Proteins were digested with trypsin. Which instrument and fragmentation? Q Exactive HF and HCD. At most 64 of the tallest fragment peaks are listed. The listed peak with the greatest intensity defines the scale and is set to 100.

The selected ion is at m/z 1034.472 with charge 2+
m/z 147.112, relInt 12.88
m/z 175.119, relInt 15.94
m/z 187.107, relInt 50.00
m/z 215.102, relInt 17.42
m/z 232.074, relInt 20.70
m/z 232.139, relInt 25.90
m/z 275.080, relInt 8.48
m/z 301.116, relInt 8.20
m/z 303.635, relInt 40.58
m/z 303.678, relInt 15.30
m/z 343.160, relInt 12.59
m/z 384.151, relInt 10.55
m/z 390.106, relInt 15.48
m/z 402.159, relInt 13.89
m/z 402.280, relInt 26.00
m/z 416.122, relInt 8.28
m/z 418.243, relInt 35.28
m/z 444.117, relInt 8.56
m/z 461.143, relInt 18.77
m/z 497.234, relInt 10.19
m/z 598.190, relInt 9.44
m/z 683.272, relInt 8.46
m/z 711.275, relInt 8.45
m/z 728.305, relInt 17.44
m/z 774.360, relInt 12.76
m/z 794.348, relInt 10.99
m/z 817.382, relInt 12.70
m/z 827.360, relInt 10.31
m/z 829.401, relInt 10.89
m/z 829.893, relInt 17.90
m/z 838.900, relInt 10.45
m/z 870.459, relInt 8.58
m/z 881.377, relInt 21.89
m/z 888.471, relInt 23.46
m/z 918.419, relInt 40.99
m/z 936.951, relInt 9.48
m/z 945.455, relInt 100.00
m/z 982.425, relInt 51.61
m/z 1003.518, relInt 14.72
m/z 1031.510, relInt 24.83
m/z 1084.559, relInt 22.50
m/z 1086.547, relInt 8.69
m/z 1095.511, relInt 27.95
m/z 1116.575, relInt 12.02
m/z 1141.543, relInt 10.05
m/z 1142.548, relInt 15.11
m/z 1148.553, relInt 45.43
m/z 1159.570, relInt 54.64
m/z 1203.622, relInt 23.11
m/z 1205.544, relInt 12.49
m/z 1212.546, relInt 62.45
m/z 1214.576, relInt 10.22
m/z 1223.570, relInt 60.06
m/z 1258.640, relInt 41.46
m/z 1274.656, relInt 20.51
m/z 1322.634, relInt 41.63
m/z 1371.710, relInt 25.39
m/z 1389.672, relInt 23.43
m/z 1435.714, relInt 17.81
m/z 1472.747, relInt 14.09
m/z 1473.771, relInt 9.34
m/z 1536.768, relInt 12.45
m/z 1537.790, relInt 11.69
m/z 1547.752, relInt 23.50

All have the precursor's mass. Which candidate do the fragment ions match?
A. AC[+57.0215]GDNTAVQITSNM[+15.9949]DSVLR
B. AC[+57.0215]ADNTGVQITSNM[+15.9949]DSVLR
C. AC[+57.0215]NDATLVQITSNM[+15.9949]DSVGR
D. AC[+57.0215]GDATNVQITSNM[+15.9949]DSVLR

AC[+57.0215]NDATLVQITSNM[+15.9949]DSVGR, labeled C.

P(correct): 99%
Fragment annotation: 175.12 y1, 232.07 b2, 232.14 y2, 301.12 internal-NDA, 390.11 internal-C[+57.0215]ND, 402.16 internal-NDAT, 418.24 y4, 444.12 b4-NH3, 461.14 b4, 728.31 b7-H2O, 794.35 y7, 817.38 y8-CH4SO, 827.36 b8-H2O, 881.38 y8, 982.43 y9, 1031.51 y10-CH4SO, 1095.51 y10, 1159.57 y11-CH4SO, 1205.54 y11-H2O, 1223.57 y11, 1258.64 y12-CH4SO, 1322.63 y12, 1435.71 y13, 1536.77 y14